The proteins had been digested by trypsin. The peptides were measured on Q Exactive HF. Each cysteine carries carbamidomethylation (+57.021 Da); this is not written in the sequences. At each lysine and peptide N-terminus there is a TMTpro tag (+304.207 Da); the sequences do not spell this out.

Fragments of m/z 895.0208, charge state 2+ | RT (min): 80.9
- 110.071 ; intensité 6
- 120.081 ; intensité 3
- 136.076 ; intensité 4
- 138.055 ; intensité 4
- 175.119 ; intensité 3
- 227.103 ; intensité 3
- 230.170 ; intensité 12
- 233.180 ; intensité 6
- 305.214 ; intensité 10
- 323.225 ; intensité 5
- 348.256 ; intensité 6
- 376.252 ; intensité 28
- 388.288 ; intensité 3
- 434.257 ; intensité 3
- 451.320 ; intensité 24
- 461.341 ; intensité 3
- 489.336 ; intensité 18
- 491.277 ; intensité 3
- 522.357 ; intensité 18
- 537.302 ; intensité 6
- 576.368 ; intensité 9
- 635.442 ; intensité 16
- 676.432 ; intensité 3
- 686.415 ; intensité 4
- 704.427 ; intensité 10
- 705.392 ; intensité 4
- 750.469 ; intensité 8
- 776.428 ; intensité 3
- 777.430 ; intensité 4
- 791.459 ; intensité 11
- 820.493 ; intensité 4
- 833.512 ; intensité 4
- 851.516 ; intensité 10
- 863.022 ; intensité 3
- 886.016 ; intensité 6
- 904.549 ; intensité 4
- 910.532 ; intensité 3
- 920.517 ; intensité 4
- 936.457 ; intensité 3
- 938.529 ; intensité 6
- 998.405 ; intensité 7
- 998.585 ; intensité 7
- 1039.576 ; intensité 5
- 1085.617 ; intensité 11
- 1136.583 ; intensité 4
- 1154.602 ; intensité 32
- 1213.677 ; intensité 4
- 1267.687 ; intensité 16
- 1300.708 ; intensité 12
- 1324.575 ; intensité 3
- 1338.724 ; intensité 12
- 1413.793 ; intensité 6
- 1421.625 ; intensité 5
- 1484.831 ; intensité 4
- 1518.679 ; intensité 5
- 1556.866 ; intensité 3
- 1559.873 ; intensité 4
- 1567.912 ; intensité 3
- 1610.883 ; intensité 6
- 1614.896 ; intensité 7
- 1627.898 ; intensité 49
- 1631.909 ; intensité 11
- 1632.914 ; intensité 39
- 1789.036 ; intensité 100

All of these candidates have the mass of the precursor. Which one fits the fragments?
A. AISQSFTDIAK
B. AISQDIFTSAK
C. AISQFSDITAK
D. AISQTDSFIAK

A. Match counts for b and y ions: 20 for A, 12 for B, 14 for C and 15 for D.

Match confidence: 99%
Peak identities: 451.320 y1, 522.357 y2, 635.442 y3, 750.469 y4, 851.516 y5, 998.585 y6, 1085.617 y7, 1213.677 y8, 1300.708 y9, 1413.793 y10, 376.252 b1, 489.336 b2, 576.368 b3, 704.427 b4, 791.459 b5, 938.529 b6, 1039.576 b7, 1154.602 b8, 1267.687 b9, 1338.724 b10, 833.512 y5-H2O, 686.415 b4-H2O, 920.517 b6-H2O, 1136.583 b8-H2O, 348.256 a1, 461.341 a2, 676.432 a4, 910.532 a6, 886.016 precursor-H2O++, 1789.036 precursor, 120.081 Imm-F, 305.214 intact tag